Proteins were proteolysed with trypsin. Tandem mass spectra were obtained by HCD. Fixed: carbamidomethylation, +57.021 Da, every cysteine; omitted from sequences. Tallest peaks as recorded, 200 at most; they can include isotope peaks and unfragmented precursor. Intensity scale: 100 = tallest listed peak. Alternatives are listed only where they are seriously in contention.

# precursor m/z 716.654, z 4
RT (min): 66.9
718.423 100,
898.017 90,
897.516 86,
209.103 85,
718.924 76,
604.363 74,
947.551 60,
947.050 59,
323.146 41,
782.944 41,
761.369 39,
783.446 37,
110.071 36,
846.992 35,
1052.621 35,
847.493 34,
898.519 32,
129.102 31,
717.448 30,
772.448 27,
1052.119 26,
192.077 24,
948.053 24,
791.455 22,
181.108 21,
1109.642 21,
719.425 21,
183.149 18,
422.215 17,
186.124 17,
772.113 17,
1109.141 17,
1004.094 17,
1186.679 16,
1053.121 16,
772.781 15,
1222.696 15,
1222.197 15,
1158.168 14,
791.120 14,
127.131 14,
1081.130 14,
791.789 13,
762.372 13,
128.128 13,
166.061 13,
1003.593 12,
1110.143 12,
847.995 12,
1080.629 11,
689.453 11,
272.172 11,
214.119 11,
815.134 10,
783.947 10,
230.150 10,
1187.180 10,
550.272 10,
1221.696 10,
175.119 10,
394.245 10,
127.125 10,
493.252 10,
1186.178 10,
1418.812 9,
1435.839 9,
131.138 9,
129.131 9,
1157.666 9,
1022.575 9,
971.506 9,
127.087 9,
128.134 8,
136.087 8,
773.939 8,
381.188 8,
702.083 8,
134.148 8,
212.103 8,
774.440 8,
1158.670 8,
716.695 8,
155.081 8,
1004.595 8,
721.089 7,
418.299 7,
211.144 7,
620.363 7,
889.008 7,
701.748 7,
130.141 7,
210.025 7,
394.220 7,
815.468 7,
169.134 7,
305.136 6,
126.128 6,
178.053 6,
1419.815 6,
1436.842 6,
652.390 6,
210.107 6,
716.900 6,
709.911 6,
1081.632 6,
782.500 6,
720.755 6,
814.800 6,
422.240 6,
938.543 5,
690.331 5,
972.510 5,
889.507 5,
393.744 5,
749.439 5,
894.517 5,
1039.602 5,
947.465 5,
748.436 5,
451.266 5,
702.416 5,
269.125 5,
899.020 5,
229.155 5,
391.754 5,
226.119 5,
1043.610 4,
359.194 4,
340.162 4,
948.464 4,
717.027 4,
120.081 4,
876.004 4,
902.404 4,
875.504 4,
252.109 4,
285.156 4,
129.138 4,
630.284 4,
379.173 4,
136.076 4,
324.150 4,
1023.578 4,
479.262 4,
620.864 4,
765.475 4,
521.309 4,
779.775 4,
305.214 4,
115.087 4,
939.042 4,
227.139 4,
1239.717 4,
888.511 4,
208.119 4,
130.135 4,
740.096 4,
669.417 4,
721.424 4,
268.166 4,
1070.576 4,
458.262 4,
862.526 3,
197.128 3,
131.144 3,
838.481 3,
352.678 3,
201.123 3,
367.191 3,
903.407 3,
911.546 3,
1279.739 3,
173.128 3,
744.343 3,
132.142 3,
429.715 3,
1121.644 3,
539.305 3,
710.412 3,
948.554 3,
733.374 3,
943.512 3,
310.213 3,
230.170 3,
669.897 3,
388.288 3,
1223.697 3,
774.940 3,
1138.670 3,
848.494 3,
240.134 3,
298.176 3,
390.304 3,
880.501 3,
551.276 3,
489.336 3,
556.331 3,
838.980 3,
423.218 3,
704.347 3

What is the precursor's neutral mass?
The value is 2862.587 Da, the product of (m/z − 1.00728) and 4.

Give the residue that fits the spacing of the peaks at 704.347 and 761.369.
The observed gap, 57.022, agrees with the residue mass of glycine (G), 57.021.

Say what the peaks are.
110.071 is immonium H, 127.087 is GP-CO internal, 155.081 is GP internal, 169.134 is PV-CO internal, 173.128 is VT-CO internal, 175.119 is y1, 181.108 is a2, 183.149 is PI-CO internal, 186.124 is NV-CO internal, 197.128 is PV internal, 201.123 is VT internal, 209.103 is b2, 210.107 is b2 M+1, 211.144 is PI internal, 212.103 is GPG internal, 214.119 is NV internal, 226.119 is AGP internal, 230.150 is TK internal, 252.109 is HN internal, 268.166 is GPI internal, 269.125 is GPGG internal, 272.172 is y2, 285.156 is NVA internal, 298.176 is PVT internal, 305.136 is b3-H2O, 310.213 is PIV internal, 323.146 is b3, 324.150 is b3 M+1, 352.678 is b8(2+), 359.194 is TKE internal, 381.188 is b9(2+), 391.754 is y6(2+), 394.220 is a4, 422.215 is b4, 422.240 is PGGPI internal, 423.218 is b4 M+1, 429.715 is b10(2+), 458.262 is VTKE internal, 493.252 is b5, 521.309 is PGGPIV internal, 539.305 is y4-NH3, 550.272 is b6, 551.276 is b6 M+1, 556.331 is y4, 620.363 is y10(2+), 620.864 is y10(2+) M+1, 652.390 is y5-NH3, 669.417 is y5, 669.897 is y11(2+), 701.748 is y18(3+), 702.083 is y18(3+) M+1, 702.416 is y18(3+) M+2, 704.347 is b8, 709.911 is y12-NH3(2+), 710.412 is y12-NH3(2+) M+1, 718.423 is y12(2+), 718.924 is y12(2+) M+1, 719.425 is y12(2+) M+2, 720.755 is y19(3+), 721.089 is y19(3+) M+1, 721.424 is y19(3+) M+2, 733.374 is a9, 744.343 is b9-NH3, 761.369 is b9, 762.372 is b9 M+1, 765.475 is y6-NH3, 772.113 is y21(3+), 772.448 is y21(3+) M+1, 772.781 is y21(3+) M+2, 773.939 is y13-H2O(2+), 774.440 is y13-H2O(2+) M+1, 774.940 is y13-H2O(2+) M+2, 782.500 is y6, 782.944 is y13(2+), 783.446 is y13(2+) M+1, 783.947 is y13(2+) M+2, 791.120 is y22(3+), 791.455 is y22(3+) M+1, 791.789 is y22(3+) M+2, 814.800 is y23(3+), 815.134 is y23(3+) M+1, 815.468 is y23(3+) M+2, 838.481 is y14-NH3(2+), 838.980 is y14-NH3(2+) M+1, 846.992 is y14(2+), 847.493 is y14(2+) M+1, 847.995 is y14(2+) M+2, 848.494 is y14(2+) M+3, 888.511 is y15-H2O(2+), 889.008 is y15-NH3(2+), 889.507 is y15-NH3(2+) M+1, 894.517 is y7-NH3, 897.516 is y15(2+), 898.017 is y15(2+) M+1, 898.519 is y15(2+) M+2, 899.020 is y15(2+) M+3, 911.546 is y7, 938.543 is y16-NH3(2+), 939.042 is y16-NH3(2+) M+1, 943.512 is a11, 947.050 is y16(2+), 947.551 is y16(2+) M+1, 948.053 is y16(2+) M+2, 948.554 is y16(2+) M+3, 971.506 is b11, 972.510 is b11 M+1, 1003.593 is y17(2+), 1004.094 is y17(2+) M+1, 1004.595 is y17(2+) M+2, 1022.575 is y8-NH3, 1023.578 is y8-NH3 M+1, 1039.602 is y8, 1043.610 is y18-NH3(2+), 1052.119 is y18(2+), 1052.621 is y18(2+) M+1, 1053.121 is y18(2+) M+2, 1070.576 is b12, 1080.629 is y19(2+), 1081.130 is y19(2+) M+1, 1081.632 is y19(2+) M+2, 1109.141 is y20(2+), 1109.642 is y20(2+) M+1, 1110.143 is y20(2+) M+2, 1121.644 is y9-NH3, 1138.670 is y9, 1157.666 is y21(2+), 1158.168 is y21(2+) M+1, 1158.670 is y21(2+) M+2, 1186.178 is y22(2+), 1186.679 is y22(2+) M+1, 1187.180 is y22(2+) M+2, 1221.696 is y23(2+), 1222.197 is y23(2+) M+1, 1222.696 is y23(2+) M+2, 1239.717 is y10, 1418.812 is y12-NH3, 1419.815 is y12-NH3 M+1, 1435.839 is y12, 1436.842 is y12 M+1

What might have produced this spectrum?
1) AHNVAGPGGPIVTKEPVTVQEILQRPR	0.99

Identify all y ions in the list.
y1, y2, y4, y5, y6, y7, y8, y9, y10, y11, y12, y13, y14, y15, y16, y17, y18, y19, y20, y21, y22 and y23.